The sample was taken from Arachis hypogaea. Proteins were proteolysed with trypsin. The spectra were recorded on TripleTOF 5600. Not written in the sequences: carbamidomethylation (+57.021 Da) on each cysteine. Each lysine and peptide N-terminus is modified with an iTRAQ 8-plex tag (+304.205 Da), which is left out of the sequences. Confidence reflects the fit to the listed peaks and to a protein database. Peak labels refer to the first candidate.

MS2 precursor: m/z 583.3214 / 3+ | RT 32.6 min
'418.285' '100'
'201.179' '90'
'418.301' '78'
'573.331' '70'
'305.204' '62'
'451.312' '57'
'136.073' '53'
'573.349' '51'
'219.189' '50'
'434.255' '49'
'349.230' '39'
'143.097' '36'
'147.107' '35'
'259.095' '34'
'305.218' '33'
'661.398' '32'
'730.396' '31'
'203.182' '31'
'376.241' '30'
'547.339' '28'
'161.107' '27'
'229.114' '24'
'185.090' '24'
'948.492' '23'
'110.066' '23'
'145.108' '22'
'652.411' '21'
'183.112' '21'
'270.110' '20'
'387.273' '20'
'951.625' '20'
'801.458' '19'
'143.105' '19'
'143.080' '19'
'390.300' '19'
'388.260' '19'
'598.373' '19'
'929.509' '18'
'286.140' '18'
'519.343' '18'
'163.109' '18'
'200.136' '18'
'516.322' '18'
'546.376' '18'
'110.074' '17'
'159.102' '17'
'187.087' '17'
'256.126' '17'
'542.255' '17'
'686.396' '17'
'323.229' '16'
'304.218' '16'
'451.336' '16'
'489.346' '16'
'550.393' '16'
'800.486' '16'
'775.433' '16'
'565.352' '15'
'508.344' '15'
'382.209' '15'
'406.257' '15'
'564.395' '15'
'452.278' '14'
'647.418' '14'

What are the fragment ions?
387.273 y3 +VLR
516.322 y4 +E
573.331 y5 +G
929.509 y8 +ENL
418.301 b1 +I
948.492 b6
730.396 b4-H2O
390.300 a1

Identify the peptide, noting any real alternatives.
IQDSAENLGEVLR (98%)

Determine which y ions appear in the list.
y3, y4, y5 and y8.

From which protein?
Transmembrane 9 superfamily member (Ahy_B10g104621, A0A444X5Y2), residues 71 to 83.

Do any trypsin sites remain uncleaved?
Zero.

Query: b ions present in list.
b1 and b6.